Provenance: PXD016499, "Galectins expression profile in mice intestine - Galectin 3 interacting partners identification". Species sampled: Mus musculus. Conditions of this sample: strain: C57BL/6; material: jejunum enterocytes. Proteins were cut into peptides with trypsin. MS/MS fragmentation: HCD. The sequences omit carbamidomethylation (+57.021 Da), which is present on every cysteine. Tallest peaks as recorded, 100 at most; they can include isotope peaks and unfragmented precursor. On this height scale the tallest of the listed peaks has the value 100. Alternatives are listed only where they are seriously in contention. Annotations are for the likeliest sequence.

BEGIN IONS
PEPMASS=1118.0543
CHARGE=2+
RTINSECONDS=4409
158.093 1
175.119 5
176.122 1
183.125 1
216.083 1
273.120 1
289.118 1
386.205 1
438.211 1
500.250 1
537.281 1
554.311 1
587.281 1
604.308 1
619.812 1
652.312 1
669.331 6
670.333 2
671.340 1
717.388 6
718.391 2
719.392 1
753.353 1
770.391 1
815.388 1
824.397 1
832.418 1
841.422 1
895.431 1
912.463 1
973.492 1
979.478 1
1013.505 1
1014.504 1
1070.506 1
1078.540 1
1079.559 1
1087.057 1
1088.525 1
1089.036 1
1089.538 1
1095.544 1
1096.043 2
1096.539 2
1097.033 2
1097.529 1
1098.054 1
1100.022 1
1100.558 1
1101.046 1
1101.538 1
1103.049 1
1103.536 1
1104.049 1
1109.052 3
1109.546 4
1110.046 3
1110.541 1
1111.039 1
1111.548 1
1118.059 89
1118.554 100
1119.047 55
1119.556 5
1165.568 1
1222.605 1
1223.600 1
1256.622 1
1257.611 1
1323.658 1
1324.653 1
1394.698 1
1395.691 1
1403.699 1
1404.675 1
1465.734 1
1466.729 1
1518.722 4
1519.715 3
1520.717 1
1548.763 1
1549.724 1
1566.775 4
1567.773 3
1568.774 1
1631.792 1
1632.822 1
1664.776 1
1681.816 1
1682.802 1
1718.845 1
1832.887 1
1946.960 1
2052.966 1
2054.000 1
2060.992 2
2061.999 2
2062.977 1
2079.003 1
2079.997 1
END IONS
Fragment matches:
y(1)	175.119
y(5)	604.308
y(6)	717.388
y(7)	832.418
y(8)	979.478
y(9)	1078.540
y(10)	1165.568
y(11)	1222.605
y(12)	1323.658
y(13)	1394.698
y(14)	1465.734
y(15)	1566.775
y(16)	1681.816
y(21)	2052.966
b(1)	183.125
b(6)	554.311
b(7)	669.331
b(8)	770.391
b(9)	841.422
b(10)	912.463
b(11)	1013.505
b(12)	1070.506
b(14)	1256.622
b(15)	1403.699
b(16)	1518.722
b(17)	1631.792
b(18)	1718.845
b(19)	1832.887
b(20)++	973.492
b(21)	2060.992
y(1)-NH3	158.093
y(2)-NH3	273.120
y(3)-NH3	386.205
y(4)-NH3	500.250
y(5)-NH3	587.281
y(7)-NH3	815.388
y(15)-H2O	1548.763
y(15)-NH3	1549.724
y(16)-NH3	1664.776
b(5)-NH3	438.211
b(6)-NH3	537.281
b(7)-NH3	652.312
b(8)-NH3	753.353
b(9)-NH3	824.397
b(10)-NH3	895.431
b(14)-H2O++	619.812
precursor-H2O++	1109.052
precursor-NH3++	1109.546
precursor++	1118.059
y(1) isotope	176.122
b(7) isotope	670.333
b(7) 2nd isotope	671.340
y(6) isotope	718.391
y(6) 2nd isotope	719.392
b(11) isotope	1014.504
precursor-NH3++ isotope	1110.046
precursor-NH3++ 2nd isotope	1110.541
precursor-NH3++ 3rd isotope	1111.039
precursor++ isotope	1118.554
precursor++ 2nd isotope	1119.047
precursor++ 3rd isotope	1119.556
y(11) isotope	1223.600
y(12) isotope	1324.653
y(13) isotope	1395.691
y(14) isotope	1466.729
b(16) isotope	1519.715
b(16) 2nd isotope	1520.717
y(15) isotope	1567.773
y(15) 2nd isotope	1568.774
b(21) isotope	2061.999
Call: [Delta:H(2)C(2)]-RGTGGVDTAATGSVFDISNLDR
Conf.: highly likely, 90%
Also possible: none found
Matched intensity: 95% | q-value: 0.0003 | Protein: Creatine kinase U-type, mitochondrial (Ckmt1, P30275) | Taxon: Mus musculus | Observed mass: 2234.094 Da | Order taken from the database: G2-V6